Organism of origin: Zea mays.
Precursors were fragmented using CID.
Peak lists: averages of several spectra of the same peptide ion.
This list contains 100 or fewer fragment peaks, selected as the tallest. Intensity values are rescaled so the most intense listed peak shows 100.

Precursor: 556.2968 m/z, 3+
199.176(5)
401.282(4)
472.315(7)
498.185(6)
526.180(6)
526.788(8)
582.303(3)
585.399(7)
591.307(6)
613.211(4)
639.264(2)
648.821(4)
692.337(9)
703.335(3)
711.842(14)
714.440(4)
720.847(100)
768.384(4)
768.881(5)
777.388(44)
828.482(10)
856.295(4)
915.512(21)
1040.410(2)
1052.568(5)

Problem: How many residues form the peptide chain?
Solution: Length: 15 residues.

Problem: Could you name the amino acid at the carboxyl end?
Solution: The residue is arginine (R).

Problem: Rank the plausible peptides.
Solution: {"LLGSDEHSNELAILR": "99%"}

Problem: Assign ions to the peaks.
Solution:
  401.282 y3
  472.315 y4
  585.399 y5
  714.440 y6
  828.482 y7
  915.512 y8
  1052.568 y9
  526.788 y9++
  591.307 y10++
  648.821 y11++
  692.337 y12++
  720.847 y13++
  777.388 y14++
  582.303 y10-H2O++
  711.842 y13-H2O++
  768.384 y14-H2O++
  768.881 y14-NH3++
  199.176 a2

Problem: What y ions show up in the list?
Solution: y3, y4, y5, y6, y7, y8, y9, y10, y11, y12, y13 and y14.